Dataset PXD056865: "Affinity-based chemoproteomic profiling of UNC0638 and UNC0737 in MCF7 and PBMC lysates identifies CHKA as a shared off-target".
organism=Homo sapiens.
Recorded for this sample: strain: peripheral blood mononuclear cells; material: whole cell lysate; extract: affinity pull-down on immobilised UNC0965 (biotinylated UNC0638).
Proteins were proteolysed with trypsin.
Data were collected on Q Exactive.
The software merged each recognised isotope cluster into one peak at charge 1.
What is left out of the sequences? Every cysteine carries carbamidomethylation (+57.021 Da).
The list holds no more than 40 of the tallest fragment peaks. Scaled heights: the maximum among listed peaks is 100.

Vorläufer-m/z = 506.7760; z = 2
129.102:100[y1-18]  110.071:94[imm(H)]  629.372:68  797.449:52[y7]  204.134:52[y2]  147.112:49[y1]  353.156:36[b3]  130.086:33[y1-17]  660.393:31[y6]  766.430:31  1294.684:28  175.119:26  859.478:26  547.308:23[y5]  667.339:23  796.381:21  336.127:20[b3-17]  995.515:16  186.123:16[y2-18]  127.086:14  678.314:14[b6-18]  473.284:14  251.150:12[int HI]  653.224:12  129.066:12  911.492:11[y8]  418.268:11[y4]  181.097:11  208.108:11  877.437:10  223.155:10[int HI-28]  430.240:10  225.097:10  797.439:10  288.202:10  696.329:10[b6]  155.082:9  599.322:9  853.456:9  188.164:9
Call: TNHIETLGK
Chance of being right: 0.99
Modified residues: none; Molecular formula: C43H73N13O15; Theoretical neutral mass: 1011.5349 Da; Precursor mass error: +2.5 ppm; Backbone bonds with an ion: 8 of 8; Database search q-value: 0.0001; Protein's organism: Homo sapiens; Order not fixed by the main ion series: none